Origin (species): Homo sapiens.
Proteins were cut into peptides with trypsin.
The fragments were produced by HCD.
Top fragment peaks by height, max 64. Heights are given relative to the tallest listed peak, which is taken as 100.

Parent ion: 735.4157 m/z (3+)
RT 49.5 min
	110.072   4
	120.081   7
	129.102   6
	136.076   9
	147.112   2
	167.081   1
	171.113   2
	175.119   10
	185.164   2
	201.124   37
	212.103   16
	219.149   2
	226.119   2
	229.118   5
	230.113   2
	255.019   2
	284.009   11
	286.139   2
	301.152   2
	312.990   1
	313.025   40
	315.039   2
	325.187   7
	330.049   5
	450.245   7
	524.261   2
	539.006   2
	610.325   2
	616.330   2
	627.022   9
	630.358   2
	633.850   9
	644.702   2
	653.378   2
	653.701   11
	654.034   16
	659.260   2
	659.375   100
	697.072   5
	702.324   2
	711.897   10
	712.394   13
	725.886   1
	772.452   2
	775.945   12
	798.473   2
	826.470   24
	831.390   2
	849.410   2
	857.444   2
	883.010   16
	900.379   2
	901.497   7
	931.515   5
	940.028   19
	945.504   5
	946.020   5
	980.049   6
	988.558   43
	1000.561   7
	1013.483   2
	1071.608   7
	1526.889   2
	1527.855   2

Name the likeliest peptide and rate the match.
DIPNLTKYQIILARDQFR - 99%

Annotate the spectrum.
175.119 = y1, 450.245 = y3, 711.897 = y11++, 775.945 = y12++, 826.470 = y13++, 883.010 = y14++, 940.028 = y15++, 627.022 = y15+++, 988.558 = y16++, 659.375 = y16+++, 697.072 = y17+++, 229.118 = b2, 945.504 = b8, 1000.561 = y8-H2O, 931.515 = y15-NH3++, 980.049 = y16-NH3++, 201.124 = a2, 212.103 = internal PN, 325.187 = internal IPN, 120.081 = F immonium, 136.076 = Y immonium, 712.394 = y11++ isotope